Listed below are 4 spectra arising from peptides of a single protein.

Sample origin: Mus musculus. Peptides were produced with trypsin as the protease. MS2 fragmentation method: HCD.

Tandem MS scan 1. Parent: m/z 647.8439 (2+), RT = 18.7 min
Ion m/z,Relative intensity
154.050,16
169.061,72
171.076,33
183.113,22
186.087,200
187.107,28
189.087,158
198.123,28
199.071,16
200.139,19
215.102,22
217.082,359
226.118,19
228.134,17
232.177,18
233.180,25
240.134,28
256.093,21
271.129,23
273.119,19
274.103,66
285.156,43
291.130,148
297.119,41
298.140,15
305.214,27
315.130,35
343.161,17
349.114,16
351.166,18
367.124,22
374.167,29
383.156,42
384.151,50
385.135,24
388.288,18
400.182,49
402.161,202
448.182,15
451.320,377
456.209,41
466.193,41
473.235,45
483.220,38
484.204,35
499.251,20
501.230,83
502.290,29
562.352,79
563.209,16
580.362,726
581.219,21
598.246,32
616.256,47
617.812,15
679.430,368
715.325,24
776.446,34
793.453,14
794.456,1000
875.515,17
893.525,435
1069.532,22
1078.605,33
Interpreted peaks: 794.456 y4; 580.362 y2; 893.525 y5; 451.320 y1; 679.430 y3; 217.082 b2; 402.161 b4; 186.087 GQ internal; 189.087 a2; 501.230 b5; 562.352 y2-H2O; 274.103 b3; 384.151 b4-H2O; 400.182 GQVD internal; 616.256 b6; 473.235 a5; 285.156 GQV internal; 297.119 EGQ-H2O internal; 483.220 b5-H2O; 315.130 EGQ internal; 484.204 b5-NH3; 776.446 y4-H2O; 1078.605 y7; 598.246 b6-H2O; 374.167 a4; 502.290 y6-H2O^2; 187.107 VD-CO internal; 305.214 whole tag; 385.135 b4-NH3; 715.325 b7; 215.102 VD internal; 256.093 b3-H2O; 200.139 QV-CO internal; 875.515 y5-H2O; 228.134 QV internal; 343.161 QVD internal; 199.071 b2-H2O
Peptide candidates: {"SEGQVDVEK[+304.2071]": "99%"}

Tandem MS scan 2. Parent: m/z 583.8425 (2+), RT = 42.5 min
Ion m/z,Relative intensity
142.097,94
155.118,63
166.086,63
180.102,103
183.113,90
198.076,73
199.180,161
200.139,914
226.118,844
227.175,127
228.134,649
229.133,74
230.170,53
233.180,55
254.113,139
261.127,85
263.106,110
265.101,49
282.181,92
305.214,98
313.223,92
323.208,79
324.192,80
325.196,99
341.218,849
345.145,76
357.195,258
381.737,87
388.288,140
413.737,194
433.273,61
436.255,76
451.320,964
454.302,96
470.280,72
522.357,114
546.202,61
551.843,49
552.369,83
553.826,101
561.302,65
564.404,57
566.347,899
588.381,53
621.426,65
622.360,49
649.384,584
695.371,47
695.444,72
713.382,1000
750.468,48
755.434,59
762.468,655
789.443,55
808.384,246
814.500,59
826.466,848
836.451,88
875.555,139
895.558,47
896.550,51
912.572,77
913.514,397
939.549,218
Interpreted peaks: 713.382 y3; 451.320 y1; 200.139 a2; 566.347 y2; 341.218 b3; 826.466 y4; 762.468 y4-CH4SO; 228.134 b2; 649.384 y3-CH4SO; 939.549 y5; 413.737 y4^2; 199.180 LL-CO internal; 875.555 y5-CH4SO; 227.175 LL internal; 305.214 whole tag; 454.302 b4; 313.223 a3; 381.737 y4-CH4SO^2; 261.127 LM[+15.9949] internal; 324.192 b3-NH3; 323.208 b3-H2O; 470.280 y5^2; 551.843 precursor-CH4SO^2; 695.371 y3-H2O
Peptide candidates: {"NLLLM[+15.9949]DK[+304.2071]": "98%"}

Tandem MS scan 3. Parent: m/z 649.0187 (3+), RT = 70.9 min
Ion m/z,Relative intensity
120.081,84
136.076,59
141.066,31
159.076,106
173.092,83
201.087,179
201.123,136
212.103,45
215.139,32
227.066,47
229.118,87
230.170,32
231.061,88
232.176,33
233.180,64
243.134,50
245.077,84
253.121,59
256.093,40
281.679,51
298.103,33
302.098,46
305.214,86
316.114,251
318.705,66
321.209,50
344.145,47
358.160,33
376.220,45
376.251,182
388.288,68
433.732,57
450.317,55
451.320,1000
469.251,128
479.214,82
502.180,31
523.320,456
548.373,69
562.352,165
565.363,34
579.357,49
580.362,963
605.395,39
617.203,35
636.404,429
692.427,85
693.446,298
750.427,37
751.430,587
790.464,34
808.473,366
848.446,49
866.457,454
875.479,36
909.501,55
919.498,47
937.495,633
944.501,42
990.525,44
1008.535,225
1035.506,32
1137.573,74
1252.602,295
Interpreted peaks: 451.320 y1; 580.362 y2; 937.495 b6; 751.430 b4; 523.320 b2; 866.457 b5; 636.404 b3; 808.473 y4; 693.446 y3; 1252.602 b9; 316.114 AED internal; 1008.535 b7; 376.251 b1; 201.087 AE internal; 562.352 y2-H2O; 201.123 LD-CO internal; 231.061 DN[+0.9840] internal; 229.118 LD internal; 305.214 whole tag; 120.081 F immonium; 245.077 ED internal; 173.092 AE-CO internal; 1137.573 b8; 909.501 a6; 281.679 y2-H2O^2; 243.134 LE internal; 848.446 b5-H2O; 227.066 ED-H2O internal; 344.145 LDN[+0.9840] internal; 302.098 DN[+0.9840]A internal; 990.525 b7-H2O; 790.464 y4-H2O; 298.103 AED-H2O internal; 358.160 EDL internal; 215.139 LE-CO internal
Peptide candidates: {"[+304.2071]-AFLDN[+0.9840]AAEDLEK[+304.2071]": "99%"}

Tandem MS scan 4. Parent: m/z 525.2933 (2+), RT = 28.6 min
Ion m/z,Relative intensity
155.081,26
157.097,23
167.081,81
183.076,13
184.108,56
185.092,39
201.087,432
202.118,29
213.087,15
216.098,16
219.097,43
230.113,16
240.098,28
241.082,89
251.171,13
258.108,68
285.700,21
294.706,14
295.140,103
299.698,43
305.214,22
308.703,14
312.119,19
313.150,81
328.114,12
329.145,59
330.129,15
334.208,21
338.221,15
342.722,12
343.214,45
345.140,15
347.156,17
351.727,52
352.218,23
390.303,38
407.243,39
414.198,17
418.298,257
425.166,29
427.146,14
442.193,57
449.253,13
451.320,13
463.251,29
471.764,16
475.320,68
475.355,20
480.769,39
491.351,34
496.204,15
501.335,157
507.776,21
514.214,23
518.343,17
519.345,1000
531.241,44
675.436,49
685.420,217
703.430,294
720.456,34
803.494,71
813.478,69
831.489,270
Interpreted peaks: 519.345 b2; 201.087 y2-H2O; 703.430 b4; 831.489 b5; 418.298 b1; 685.420 b4-H2O; 501.335 b2-H2O; 295.140 PSQ-H2O internal; 313.150 PSQ internal; 167.081 PS-H2O internal; 803.494 a5; 813.478 b5-H2O; 258.108 QE internal; 329.145 y3-H2O; 442.193 PSQE internal; 675.436 a4; 531.241 y5; 219.097 y2; 185.092 PS internal; 390.303 a1; 491.351 a2; 240.098 QE-H2O internal; 514.214 y5-NH3; 157.097 PS-CO internal; 305.214 whole tag; 347.156 y3; 414.198 TPSQ internal; 216.098 SQ internal; 230.113 QE-CO internal; 330.129 y3-NH3; 345.140 SQE internal
Peptide candidates: {"[+304.2071]-LTPSQEA": "85%", "another sequence or form": "15%"}

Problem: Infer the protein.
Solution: Ryanodine receptor 2 (Ryr2, E9Q401).